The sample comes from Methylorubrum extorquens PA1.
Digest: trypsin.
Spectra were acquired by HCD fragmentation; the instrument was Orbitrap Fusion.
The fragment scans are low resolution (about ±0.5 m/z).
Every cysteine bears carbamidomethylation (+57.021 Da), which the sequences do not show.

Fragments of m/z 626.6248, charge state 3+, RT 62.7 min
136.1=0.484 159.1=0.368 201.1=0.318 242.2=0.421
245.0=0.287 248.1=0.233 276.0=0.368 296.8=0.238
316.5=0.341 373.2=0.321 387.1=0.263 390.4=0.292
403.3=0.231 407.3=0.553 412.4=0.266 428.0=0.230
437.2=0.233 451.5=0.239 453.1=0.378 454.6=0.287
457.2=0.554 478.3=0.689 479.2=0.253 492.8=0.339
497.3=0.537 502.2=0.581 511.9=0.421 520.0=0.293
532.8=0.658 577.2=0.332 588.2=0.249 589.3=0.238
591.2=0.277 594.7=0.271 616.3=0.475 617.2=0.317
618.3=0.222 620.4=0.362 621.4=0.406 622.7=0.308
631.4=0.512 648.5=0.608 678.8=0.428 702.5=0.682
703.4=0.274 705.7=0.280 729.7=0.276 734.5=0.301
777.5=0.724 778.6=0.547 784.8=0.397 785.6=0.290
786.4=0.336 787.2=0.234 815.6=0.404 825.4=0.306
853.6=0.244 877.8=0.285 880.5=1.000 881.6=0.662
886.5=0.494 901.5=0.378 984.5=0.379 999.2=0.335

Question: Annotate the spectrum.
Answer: 407.3 [y3 +MEK], 478.3 [y4 +A], 648.5 [y6 +AV], 777.5 [y7 +E], 616.3 [b5], 786.4 [b7 +LG], 901.5 [b8 +D], 451.5 [b8(2+)], 136.1 [Imm-Y], 479.2 [y4 isotope]

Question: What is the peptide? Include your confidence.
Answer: DHAEYLGDTVEAVAMEK, very strong

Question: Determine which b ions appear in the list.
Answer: b5, b7 and b8.

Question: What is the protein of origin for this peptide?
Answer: tetrahydrofolate synthase (BK022_18030, A0A1S1P3F1), residues 169 to 185; the same sequence is also encoded elsewhere (other genes: 1).

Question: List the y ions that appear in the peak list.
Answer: y3, y4, y6 and y7.